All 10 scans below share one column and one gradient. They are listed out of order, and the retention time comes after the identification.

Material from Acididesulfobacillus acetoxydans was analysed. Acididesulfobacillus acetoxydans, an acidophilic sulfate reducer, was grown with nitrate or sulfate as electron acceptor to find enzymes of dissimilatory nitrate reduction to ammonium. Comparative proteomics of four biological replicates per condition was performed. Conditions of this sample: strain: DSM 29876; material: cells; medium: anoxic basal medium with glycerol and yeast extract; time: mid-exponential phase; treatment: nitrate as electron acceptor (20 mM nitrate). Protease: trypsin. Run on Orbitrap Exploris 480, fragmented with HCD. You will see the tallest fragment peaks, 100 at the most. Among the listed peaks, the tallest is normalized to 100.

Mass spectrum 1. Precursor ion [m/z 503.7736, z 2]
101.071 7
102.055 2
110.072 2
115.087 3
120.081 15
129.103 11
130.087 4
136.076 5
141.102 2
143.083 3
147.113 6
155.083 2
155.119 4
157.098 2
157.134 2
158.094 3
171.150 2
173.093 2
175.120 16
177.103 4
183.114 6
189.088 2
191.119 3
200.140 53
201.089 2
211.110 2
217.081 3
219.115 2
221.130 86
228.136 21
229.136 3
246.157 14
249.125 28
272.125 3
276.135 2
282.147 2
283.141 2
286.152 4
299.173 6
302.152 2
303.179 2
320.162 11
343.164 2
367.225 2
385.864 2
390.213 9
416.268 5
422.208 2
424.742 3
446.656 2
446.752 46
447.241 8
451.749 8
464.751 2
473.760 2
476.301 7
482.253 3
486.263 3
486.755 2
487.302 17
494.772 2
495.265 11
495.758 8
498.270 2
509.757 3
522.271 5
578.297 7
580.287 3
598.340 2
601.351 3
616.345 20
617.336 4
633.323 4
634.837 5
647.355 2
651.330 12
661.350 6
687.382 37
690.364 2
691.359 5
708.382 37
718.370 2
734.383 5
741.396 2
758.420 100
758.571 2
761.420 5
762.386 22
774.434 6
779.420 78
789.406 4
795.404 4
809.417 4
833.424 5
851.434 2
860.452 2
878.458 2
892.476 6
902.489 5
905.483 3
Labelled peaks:
101.071 → immonium Q
102.055 → immonium E
120.081 → immonium F
158.094 → y1-NH3
175.120 → y1
221.130 → a2
249.125 → b2
272.125 → int. AAE
286.152 → y2-NH3
302.152 → b3-H2O
303.179 → y2
320.162 → b3
343.164 → int. AAEA
416.268 → y3
487.302 → y4
598.340 → y5-H2O
616.345 → y5
687.382 → y6
741.396 → y7-NH3
758.420 → y7
905.483 → y8
Best match: TFAAEAIQR
Assignment confidence: 99%
RT (min): 15.2

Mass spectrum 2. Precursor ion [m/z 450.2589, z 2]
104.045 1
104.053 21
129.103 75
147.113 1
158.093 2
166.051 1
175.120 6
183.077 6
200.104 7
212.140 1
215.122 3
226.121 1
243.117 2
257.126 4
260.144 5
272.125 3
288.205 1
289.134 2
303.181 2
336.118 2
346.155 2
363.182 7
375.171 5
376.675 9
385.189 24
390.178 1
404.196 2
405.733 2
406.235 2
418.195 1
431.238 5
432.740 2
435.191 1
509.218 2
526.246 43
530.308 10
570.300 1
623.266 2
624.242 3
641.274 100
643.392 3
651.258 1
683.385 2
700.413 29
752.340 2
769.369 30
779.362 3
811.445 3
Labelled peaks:
158.093 → y1-NH3
175.120 → y1
183.077 → b2-NH3
200.104 → b2
257.126 → b3
303.181 → y3
431.238 → y4
530.308 → y5
643.392 → y6
683.385 → y7-NH3
700.413 → y7
811.445 → y8-NH3
Best match: AQGLVQAGR
Assignment confidence: 99%
Probably co-isolated: MKDYGMR (2+, m/z 450.71): b2 260.144, y3 363.182, b3 375.171, y4 526.246, y5 641.274, y6 769.369
RT (min): 7.7

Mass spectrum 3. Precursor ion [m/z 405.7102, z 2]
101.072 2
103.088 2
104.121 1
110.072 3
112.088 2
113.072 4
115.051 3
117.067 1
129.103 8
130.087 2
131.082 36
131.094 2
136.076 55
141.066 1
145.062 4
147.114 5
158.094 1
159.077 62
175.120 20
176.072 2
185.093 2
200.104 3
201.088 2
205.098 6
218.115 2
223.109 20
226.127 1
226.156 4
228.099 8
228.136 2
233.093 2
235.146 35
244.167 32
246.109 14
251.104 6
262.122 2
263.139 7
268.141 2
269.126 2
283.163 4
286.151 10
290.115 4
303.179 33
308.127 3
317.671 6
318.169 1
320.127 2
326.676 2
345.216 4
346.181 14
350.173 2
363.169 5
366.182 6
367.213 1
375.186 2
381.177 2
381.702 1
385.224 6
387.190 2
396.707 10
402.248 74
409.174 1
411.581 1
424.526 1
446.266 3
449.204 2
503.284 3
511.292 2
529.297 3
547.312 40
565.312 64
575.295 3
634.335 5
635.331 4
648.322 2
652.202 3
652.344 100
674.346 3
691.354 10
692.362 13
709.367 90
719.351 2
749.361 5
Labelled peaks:
101.072 → immonium Q
112.088 → immonium R-NH3
117.067 → int. GS-CO
131.082 → a2
136.076 → immonium Y
141.066 → b2-H2O
145.062 → int. GS
158.094 → y1-NH3
159.077 → b2
175.120 → y1
218.115 → a3
223.109 → int. SY-CO
228.099 → b3-H2O
228.136 → int. VQ
233.093 → int. SY-H2O
235.146 → int. YV-CO
246.109 → b3
251.104 → int. SY
263.139 → int. YV
283.163 → y4(2+)
286.151 → y2-NH3
290.115 → int. GSY-H2O
303.179 → y2
308.127 → int. GSY
317.671 → y5-H2O(2+)
326.676 → y5(2+)
346.181 → y6-H2O(2+)
350.173 → int. SYV
381.177 → a4
385.224 → y3-NH3
396.707 → precursor-H2O(2+)
402.248 → y3
409.174 → b4
565.312 → y4
634.335 → y5-H2O
652.344 → y5
691.354 → y6-H2O
709.367 → y6
Best match: TGSYVQR
Assignment confidence: 99%
RT (min): 5.8

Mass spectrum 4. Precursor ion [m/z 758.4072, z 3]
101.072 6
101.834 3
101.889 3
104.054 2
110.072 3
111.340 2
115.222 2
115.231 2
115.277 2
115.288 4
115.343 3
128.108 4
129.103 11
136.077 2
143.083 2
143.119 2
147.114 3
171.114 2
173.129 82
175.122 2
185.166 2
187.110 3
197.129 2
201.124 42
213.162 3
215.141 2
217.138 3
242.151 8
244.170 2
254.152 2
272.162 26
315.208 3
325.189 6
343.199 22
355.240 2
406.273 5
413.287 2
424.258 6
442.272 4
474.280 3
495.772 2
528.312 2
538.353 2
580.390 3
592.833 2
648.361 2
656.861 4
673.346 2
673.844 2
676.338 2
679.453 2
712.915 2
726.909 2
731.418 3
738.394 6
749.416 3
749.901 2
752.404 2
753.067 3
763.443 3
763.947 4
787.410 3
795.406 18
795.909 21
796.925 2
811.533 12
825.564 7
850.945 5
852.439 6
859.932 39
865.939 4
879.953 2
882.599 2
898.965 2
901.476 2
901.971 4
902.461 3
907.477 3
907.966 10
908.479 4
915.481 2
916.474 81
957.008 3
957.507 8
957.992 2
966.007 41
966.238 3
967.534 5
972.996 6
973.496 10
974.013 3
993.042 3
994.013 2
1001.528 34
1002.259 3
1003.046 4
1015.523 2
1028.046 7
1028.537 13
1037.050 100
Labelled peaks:
101.072 → immonium Q
129.103 → y1-H2O
136.077 → immonium Y
143.083 → int. AA
143.119 → int. VA-CO
147.114 → y1
171.114 → int. VA
173.129 → a2
185.166 → int. VL-CO
197.129 → int. VP
201.124 → b2
213.162 → int. VL
242.151 → int. VAA
244.170 → y2
254.152 → b3-H2O
272.162 → b3
315.208 → a4
325.189 → b4-H2O
343.199 → b4
355.240 → int. AAVL
406.273 → y7(2+)
424.258 → b5-H2O
442.272 → b5
528.312 → y9(2+)
592.833 → y10(2+)
656.861 → y11(2+)
738.394 → y12(2+)
752.404 → precursor-H2O(3+)
795.406 → y13(2+)
795.909 → y13(2+) iso1
811.533 → y7
850.945 → y14-H2O(2+)
859.932 → y14(2+)
907.477 → y15-H2O(2+)
907.966 → y15-NH3(2+)
916.474 → y15(2+)
957.008 → y16-H2O(2+)
957.507 → y16-NH3(2+)
966.007 → y16(2+)
1001.528 → y17(2+)
1015.523 → b18(2+)
1028.046 → y18-H2O(2+)
1028.537 → y18-NH3(2+)
1037.050 → y18(2+)
Best match: TVAAVLENYQEEDGRVRVPK
Assignment confidence: 99%
RT (min): 24.1

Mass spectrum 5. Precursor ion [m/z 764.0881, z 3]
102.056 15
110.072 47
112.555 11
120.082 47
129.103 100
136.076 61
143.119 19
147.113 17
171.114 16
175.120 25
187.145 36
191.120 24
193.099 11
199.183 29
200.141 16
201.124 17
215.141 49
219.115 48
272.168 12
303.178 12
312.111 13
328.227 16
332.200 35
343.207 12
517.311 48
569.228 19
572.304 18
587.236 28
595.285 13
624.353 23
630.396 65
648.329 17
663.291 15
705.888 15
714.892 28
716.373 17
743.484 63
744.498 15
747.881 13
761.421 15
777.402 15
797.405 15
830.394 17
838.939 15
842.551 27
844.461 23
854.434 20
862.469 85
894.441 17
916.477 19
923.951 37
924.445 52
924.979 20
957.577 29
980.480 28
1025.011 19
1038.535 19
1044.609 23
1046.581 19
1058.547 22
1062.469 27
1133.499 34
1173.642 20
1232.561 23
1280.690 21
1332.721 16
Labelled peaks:
102.056 → immonium E
136.076 → immonium Y
175.120 → y1
193.099 → a2
303.178 → y2
328.227 → int. ILT
517.311 → y4
587.236 → int. PGTESD
630.396 → y5
705.888 → y13-H2O(2+)
714.892 → y13(2+)
743.484 → y6
761.421 → b7
842.551 → y7
844.461 → b8-H2O
862.469 → b8
957.577 → y8
1044.609 → y9
1173.642 → y10
Best match: YGAKLDLTPGTESDVILTLQR
Assignment confidence: 99%
RT (min): 36.5

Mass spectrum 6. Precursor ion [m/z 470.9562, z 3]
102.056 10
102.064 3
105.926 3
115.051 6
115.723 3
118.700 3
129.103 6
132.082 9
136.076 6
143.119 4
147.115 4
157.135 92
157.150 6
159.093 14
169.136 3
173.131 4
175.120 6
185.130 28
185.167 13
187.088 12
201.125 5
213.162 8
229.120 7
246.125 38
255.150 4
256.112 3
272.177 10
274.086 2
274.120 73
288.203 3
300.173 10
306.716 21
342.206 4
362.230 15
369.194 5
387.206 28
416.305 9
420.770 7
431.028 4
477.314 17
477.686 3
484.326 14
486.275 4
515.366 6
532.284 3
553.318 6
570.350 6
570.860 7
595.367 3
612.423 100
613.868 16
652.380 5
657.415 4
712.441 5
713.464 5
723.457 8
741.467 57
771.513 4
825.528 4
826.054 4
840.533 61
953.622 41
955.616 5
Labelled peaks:
102.056 → immonium E
129.103 → y1-H2O
147.115 → y1
157.135 → a2
159.093 → immonium W
173.131 → int. LS-CO
185.130 → b2
185.167 → int. LV-CO
201.125 → int. LS
213.162 → int. LV
229.120 → int. VE
246.125 → int. SW-CO
272.177 → int. WL-CO
274.120 → int. SW
300.173 → int. WL
306.716 → y5(2+)
342.206 → int. LVE
362.230 → y6-H2O(2+)
369.194 → int. LSW-H2O
387.206 → int. LSW
416.305 → y3
420.770 → y7(2+)
477.314 → y8(2+)
486.275 → int. SWLV
515.366 → y4
553.318 → b5-H2O
570.350 → y9(2+)
612.423 → y5
613.868 → y10(2+)
652.380 → b6-H2O
723.457 → y6-H2O
741.467 → y6
840.533 → y7
953.622 → y8
Best match: ALSWLVEPVLRK
Assignment confidence: 99%
RT (min): 30.4

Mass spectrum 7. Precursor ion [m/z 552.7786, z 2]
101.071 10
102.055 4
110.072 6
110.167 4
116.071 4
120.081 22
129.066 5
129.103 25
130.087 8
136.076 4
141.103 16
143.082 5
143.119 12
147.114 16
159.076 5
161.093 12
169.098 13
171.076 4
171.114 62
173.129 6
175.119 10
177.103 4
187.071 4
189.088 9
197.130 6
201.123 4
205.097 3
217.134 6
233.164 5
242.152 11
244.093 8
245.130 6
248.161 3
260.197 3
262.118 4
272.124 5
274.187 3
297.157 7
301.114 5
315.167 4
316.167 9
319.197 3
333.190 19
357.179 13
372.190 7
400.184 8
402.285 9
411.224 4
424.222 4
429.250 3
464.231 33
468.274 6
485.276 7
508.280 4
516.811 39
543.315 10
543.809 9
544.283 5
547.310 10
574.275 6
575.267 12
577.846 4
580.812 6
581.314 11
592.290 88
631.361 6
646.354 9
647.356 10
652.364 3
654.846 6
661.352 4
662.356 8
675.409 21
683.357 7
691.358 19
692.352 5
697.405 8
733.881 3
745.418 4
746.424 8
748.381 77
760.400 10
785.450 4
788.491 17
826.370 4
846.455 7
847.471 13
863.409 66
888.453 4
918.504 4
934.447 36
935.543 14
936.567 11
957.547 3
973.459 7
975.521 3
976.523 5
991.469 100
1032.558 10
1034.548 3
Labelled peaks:
101.071 → immonium Q
129.066 → int. GA
143.119 → a2
159.076 → int. GT
171.114 → b2
175.119 → y1
187.071 → int. AD
242.152 → b3
244.093 → int. GAD
272.124 → int. DGV
301.114 → int. GADG
316.167 → y3-NH3
333.190 → y3
357.179 → b4
400.184 → int. DGVQ
464.231 → y4
574.275 → y5-H2O
575.267 → y5-NH3
592.290 → y5
691.358 → y6
748.381 → y7
863.409 → y8
934.447 → y9
973.459 → y10-H2O
991.469 → y10
Best match: LGADGVQMGTR
Assignment confidence: 99%
Probably co-isolated: APFIKVEATK (2+, m/z 552.33): y1 147.114, b2 169.098, y2 248.161, y3 319.197, b4 429.250, y5 547.310, y6 675.409, y7 788.491, b9 957.547
RT (min): 13.6

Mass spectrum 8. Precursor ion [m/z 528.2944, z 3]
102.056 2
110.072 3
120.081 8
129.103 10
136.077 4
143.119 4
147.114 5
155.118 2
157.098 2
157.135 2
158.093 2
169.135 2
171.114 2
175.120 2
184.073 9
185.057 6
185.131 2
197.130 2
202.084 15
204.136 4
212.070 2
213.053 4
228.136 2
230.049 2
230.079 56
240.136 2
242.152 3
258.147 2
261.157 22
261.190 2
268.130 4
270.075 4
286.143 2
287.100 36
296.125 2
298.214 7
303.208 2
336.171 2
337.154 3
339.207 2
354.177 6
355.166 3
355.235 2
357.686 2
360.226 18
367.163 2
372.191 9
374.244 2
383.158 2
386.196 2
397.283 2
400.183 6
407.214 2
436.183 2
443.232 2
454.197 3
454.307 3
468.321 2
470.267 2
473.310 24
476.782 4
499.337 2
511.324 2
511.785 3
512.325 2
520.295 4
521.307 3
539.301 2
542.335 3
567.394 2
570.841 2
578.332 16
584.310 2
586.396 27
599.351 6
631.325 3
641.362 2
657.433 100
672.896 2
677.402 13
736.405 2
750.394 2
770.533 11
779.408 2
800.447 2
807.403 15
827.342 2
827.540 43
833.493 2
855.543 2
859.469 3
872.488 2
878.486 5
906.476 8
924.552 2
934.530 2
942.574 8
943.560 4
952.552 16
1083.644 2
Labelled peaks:
120.081 → immonium F
129.103 → y1-H2O
136.077 → immonium Y
147.114 → y1
261.157 → y5(2+)
303.208 → y3
339.207 → y7(2+)
374.244 → y4
521.307 → y5
578.332 → y6
631.325 → b5-H2O
677.402 → y7
750.394 → b6
779.408 → a7
807.403 → b7
833.493 → y9
906.476 → b8
934.530 → y10
Best match: DRLYTTGVVGFAGVK
Assignment confidence: 99%
Probably co-isolated: NDGIAILVGGK (2+, m/z 528.81): y2 204.136, b2 230.079, b3 287.100, y4 360.226, b4 400.183, y5 473.310, b6 584.310, y6 586.396, y7 657.433, y9 827.540
RT (min): 26.4

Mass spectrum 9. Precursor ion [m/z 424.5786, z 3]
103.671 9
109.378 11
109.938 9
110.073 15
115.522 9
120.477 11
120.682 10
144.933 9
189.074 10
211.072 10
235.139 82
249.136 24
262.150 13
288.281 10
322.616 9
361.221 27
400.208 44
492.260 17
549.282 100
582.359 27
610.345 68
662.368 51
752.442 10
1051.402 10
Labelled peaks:
249.136 → b4(2+)
262.150 → y2
361.221 → y3
400.208 → b3
492.260 → y4
549.282 → y5
610.345 → b5
662.368 → y6
Best match: RGWPLLGMVSR
Assignment confidence: 90%
RT (min): 31.4

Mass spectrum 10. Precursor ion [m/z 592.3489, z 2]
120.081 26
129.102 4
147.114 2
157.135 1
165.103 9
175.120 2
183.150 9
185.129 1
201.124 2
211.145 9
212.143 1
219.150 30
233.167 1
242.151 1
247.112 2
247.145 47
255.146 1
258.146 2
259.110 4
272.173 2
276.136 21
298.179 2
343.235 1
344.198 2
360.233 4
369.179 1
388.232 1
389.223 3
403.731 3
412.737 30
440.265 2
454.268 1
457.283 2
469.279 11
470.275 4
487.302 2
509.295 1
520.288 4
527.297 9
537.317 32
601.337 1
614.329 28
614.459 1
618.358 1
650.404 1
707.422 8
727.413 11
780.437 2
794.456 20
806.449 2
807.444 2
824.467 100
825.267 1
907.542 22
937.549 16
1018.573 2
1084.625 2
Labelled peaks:
120.081 → immonium F
175.120 → y1
183.150 → int. LP-CO
201.124 → int. LS
211.145 → int. LP
219.150 → a2
247.145 → b2
255.146 → y2-NH3
258.146 → int. LSG
272.173 → y2
298.179 → int. PLS
360.233 → b3
403.731 → y8-H2O(2+)
412.737 → y8(2+)
457.283 → b4
469.279 → y9(2+)
470.275 → y4
527.297 → y5
614.329 → y6
727.413 → y7
806.449 → y8-H2O
807.444 → y8-NH3
824.467 → y8
937.549 → y9
1084.625 → y10
Best match: VFLPLSGPTPR
Assignment confidence: 99%
Probably co-isolated: FQLSGIPPAPR (2+, m/z 591.84): b2 276.136, b3 389.223, y4 440.265, y5 537.317, y6 650.404, y7 707.422, y8 794.456, y9 907.542
RT (min): 27.1